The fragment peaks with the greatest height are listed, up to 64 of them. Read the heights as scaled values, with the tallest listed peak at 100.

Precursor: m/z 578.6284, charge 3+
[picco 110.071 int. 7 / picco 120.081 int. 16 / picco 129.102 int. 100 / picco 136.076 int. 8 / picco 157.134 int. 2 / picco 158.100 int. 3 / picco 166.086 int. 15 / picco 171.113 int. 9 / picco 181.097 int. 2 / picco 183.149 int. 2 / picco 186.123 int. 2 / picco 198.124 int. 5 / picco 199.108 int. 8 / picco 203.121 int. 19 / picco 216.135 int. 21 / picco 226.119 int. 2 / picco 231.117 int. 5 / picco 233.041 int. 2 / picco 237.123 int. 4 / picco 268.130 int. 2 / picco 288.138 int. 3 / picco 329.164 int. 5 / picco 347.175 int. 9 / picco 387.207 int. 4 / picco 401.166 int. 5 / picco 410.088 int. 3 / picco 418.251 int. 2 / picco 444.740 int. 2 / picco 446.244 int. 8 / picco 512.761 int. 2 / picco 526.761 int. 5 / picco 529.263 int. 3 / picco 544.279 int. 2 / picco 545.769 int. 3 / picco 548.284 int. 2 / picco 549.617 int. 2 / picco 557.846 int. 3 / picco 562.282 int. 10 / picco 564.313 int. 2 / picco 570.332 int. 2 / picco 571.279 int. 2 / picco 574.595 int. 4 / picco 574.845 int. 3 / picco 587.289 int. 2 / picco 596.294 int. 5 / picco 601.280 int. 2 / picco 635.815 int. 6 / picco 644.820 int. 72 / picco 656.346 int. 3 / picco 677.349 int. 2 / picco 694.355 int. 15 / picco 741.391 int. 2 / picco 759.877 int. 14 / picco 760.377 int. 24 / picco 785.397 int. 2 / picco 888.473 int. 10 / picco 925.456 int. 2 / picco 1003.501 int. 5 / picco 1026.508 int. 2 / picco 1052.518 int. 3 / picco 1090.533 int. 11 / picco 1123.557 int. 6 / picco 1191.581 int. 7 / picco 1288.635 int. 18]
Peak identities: y1+ = 166.086 | y2+ = 237.123 | y6+ = 760.377 | y7+ = 888.473 | y7++ = 444.740 | y8+ = 1003.501 | y9+ = 1090.533 | y9++ = 545.769 | y10+ = 1191.581 | y10++ = 596.294 | y11+ = 1288.635 | y11++ = 644.820 | y12++ = 694.355 | y13++ = 759.877 | y14+++ = 549.617 | b2+ = 216.135 | b3+ = 347.175 | b4+ = 446.244 | y10-H2O++ = 587.289 | y11-H2O++ = 635.815 | b2-H2O+ = 198.124 | b2-NH3+ = 199.108 | b3-H2O+ = 329.164 | a4+ = 418.251 | internal KG = 186.123 | internal MV-CO = 203.121 | internal MV = 231.117 | internal PTSD = 401.166 | internal PTSDK = 529.263 | imm F = 120.081 | imm Y = 136.076
Ranking:
1. SKMVPTSDKGRFYAF, 99%
Mods: none; Calculated monoisotopic mass: 1732.8607 Da; Explained intensity: 62%; Bonds covered: 11 of 14; From protein: Elongation factor 2 (EEF2, P13639); Location: 399-413; Measured neutral mass: 1732.863 Da

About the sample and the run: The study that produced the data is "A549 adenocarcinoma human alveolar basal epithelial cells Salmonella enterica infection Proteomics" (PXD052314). The study's record names Escherichia coli and Homo sapiens. Recorded for this sample: strain: A549; material: cells. The peptides were analyzed without enzymatic digestion. Tandem mass spectra were obtained on Orbitrap Exploris 480 by means of HCD fragmentation.